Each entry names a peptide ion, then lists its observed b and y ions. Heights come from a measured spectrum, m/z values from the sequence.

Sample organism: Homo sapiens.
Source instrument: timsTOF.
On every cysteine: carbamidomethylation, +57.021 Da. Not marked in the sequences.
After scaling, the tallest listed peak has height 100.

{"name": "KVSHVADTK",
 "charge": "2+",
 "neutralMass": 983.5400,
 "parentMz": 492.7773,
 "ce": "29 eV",
 "peakList": [[452.262,47,"b4"],[533.293,100,"y5"],[551.330,29,"b5"],[670.352,16,"y6"],[737.394,63,"b7"],[757.384,66,"y7"],[838.442,42,"b8"],[856.452,38,"y8"]]}

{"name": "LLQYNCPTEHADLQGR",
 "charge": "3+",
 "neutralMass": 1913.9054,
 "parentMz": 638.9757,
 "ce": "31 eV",
 "peakList": [[355.234,95,"b3"],[360.199,100,"y3"],[398.707,77,"y7++"],[513.752,91,"y9++"],[518.297,40,"b4"],[562.278,96,"y10++"],[588.310,46,"y5"],[632.340,16,"b5"],[642.294,61,"y11++"],[659.347,68,"y6"],[699.315,63,"y12++"],[780.847,84,"y13++"],[796.406,48,"y7"],[844.876,81,"y14++"],[1123.549,63,"y10"]]}

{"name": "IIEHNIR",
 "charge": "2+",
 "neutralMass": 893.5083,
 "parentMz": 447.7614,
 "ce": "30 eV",
 "peakList": [[288.203,40,"y2"],[402.246,30,"y3"],[539.305,88,"y4"],[668.347,100,"y5"],[781.432,46,"y6"]]}

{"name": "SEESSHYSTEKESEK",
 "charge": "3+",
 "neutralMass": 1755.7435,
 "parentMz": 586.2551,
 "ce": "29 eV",
 "peakList": [[346.124,27,"b3"],[363.187,24,"y3"],[469.227,53,"y8++"],[492.230,39,"y4"],[550.759,39,"y9++"],[619.288,42,"y10++"],[620.325,25,"y5"],[633.268,49,"b11++"],[657.247,14,"b6"],[662.804,61,"y11++"],[706.320,60,"y12++"],[749.368,43,"y6"],[770.842,100,"y13++"],[805.826,40,"b14++"],[835.363,54,"y14++"],[850.415,31,"y7"],[907.343,20,"b8"],[937.447,23,"y8"],[1100.511,45,"y9"]]}

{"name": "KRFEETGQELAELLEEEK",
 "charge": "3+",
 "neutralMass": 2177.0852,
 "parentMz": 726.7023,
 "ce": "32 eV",
 "peakList": [[488.746,74,"b8++"],[534.241,53,"y4"],[553.267,86,"b9++"],[609.809,60,"b10++"],[645.328,76,"b11++"],[647.325,100,"y5"],[690.357,28,"b5"],[709.849,71,"b12++"],[760.409,19,"y6"],[766.391,74,"b13++"],[791.405,59,"b6"],[809.396,50,"y14++"],[848.426,18,"b7"],[887.455,61,"b15++"],[889.451,33,"y7"],[960.488,59,"y8"],[1016.497,30,"b17++"],[1073.573,21,"y9"],[1105.527,39,"b9"],[1202.615,22,"y10"]]}

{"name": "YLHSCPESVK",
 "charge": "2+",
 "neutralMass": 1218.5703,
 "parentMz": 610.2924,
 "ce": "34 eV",
 "peakList": [[414.214,53,"b3"],[501.246,100,"b4"],[559.309,57,"y5"],[661.276,75,"b5"],[719.339,79,"y6"],[758.329,66,"b6"],[806.371,54,"y7"],[943.430,24,"y8"],[974.404,72,"b8"],[1073.472,73,"b9"]]}

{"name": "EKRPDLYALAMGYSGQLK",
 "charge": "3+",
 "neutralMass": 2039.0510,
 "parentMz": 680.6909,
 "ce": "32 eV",
 "peakList": [[348.190,100,"y6++"],[451.740,94,"b7++"],[487.259,59,"b8++"],[532.309,57,"y5"],[543.801,95,"b9++"],[579.319,55,"b10++"],[673.350,39,"b12++"],[695.372,51,"y6"],[739.410,17,"b6"],[752.394,62,"y7"],[798.398,38,"b14++"],[883.434,43,"y8"],[902.473,53,"b7"],[954.471,35,"y9"],[973.510,59,"b8"],[1067.555,54,"y10"],[1086.594,36,"b9"]]}

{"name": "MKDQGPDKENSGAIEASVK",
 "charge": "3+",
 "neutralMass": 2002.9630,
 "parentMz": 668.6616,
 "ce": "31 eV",
 "peakList": [[260.143,39,"b2"],[375.170,13,"b3"],[503.228,29,"b4"],[515.237,24,"b9++"],[533.293,28,"y5"],[560.250,42,"b5"],[616.828,80,"y12++"],[646.377,34,"y6"],[717.414,35,"y7"],[722.868,43,"y14++"],[736.346,35,"b14++"],[751.378,42,"y15++"],[774.436,30,"y8"],[861.468,47,"y9"],[872.921,100,"y17++"],[879.902,30,"b17++"],[929.436,26,"b18++"],[1029.467,15,"b9"],[1358.600,5,"b13"]]}

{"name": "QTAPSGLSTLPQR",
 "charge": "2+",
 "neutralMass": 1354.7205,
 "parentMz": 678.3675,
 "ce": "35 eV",
 "peakList": [[301.151,27,"b3"],[400.230,66,"y3"],[513.314,27,"y4"],[614.362,39,"y5"],[655.341,51,"b7"],[701.394,78,"y6"],[814.478,40,"y7"],[871.500,39,"y8"],[958.532,100,"y9"],[1055.584,75,"y10"],[1126.621,20,"y11"],[1227.669,30,"y12"]]}

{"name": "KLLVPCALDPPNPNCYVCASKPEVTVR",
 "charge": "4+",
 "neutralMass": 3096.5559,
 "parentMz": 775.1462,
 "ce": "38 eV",
 "peakList": [[274.187,46,"y2"],[356.215,30,"b6++"],[375.235,56,"y3"],[454.339,34,"b4"],[458.267,53,"y8++"],[474.303,27,"y4"],[603.346,48,"y5"],[623.335,49,"y11++"],[700.399,25,"y6"],[704.866,37,"y12++"],[782.459,67,"b7"],[828.494,26,"y7"],[890.429,100,"y15++"],[895.543,34,"b8"],[915.526,29,"y8"],[976.492,24,"b17++"],[995.977,41,"y17++"],[1010.570,35,"b9"],[1044.504,26,"y18++"],[1146.594,35,"y10"],[1408.725,37,"y12"]]}

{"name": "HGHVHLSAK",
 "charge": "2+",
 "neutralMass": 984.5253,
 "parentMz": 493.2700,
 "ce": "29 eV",
 "peakList": [[305.182,60,"y3"],[418.266,36,"y4"],[431.215,100,"b4"],[555.325,48,"y5"],[568.274,74,"b5"],[654.393,42,"y6"],[681.358,54,"b6"],[791.452,44,"y7"],[839.427,49,"b8"],[848.474,76,"y8"]]}

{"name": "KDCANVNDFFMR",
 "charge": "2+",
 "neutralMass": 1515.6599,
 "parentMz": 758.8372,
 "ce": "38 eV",
 "peakList": [[475.197,66,"b4"],[589.240,49,"b5"],[600.296,100,"y4"],[688.308,52,"b6"],[715.323,42,"y5"],[829.366,74,"y6"],[917.378,63,"b8"],[928.435,43,"y7"],[1042.477,52,"y8"],[1064.447,66,"b9"],[1113.515,46,"y9"],[1211.515,25,"b10"],[1388.572,13,"y11"]]}

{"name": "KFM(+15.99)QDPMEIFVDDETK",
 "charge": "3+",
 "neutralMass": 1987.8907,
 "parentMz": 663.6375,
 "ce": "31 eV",
 "peakList": [[333.649,65,"b5++"],[377.203,50,"y3"],[382.176,64,"b6++"],[492.230,47,"y4"],[551.265,53,"b4"],[607.257,88,"y5"],[666.292,100,"b5"],[706.325,45,"y6"],[763.344,65,"b6"],[853.394,79,"y7"],[894.385,56,"b7"],[966.478,16,"y8"],[1023.427,29,"b8"],[1382.648,55,"b11"]]}

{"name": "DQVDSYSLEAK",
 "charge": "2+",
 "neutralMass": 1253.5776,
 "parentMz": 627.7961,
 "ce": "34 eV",
 "peakList": [[244.093,60,"b2"],[343.161,94,"b3"],[460.277,76,"y4"],[545.220,85,"b5"],[547.309,63,"y5"],[710.372,66,"y6"],[797.404,68,"y7"],[912.431,100,"y8"],[1011.499,89,"y9"]]}